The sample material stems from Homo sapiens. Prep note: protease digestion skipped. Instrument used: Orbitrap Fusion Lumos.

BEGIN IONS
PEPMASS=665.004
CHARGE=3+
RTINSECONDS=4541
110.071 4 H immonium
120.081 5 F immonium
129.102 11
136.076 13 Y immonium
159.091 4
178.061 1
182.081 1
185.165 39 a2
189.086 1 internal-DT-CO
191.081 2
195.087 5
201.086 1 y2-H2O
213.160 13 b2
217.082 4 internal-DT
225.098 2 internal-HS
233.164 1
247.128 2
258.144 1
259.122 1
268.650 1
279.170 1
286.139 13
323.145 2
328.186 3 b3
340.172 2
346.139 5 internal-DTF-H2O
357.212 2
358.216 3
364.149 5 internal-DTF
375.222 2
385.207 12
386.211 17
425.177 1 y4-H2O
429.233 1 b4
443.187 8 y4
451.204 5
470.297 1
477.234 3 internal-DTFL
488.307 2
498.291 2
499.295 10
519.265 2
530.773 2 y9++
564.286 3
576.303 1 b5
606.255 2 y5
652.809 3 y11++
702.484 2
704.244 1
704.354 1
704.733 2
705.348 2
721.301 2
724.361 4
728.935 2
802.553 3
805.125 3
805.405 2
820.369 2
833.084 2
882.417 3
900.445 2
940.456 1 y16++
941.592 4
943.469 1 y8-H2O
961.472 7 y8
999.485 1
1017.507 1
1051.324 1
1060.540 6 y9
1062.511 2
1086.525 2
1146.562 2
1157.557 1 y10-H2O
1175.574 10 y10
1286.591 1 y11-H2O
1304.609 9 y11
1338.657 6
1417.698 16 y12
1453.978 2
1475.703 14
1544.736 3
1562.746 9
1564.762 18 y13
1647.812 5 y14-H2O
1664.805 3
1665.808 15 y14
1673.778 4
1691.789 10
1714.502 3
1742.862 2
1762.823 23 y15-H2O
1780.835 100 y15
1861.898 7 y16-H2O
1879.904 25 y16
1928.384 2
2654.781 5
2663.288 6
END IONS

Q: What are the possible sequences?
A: LVDTFLEDVKNLYHSEA
Probability correct: 0.99

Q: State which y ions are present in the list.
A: y4, y5, y8, y9, y10, y11, y12, y13, y14, y15 and y16.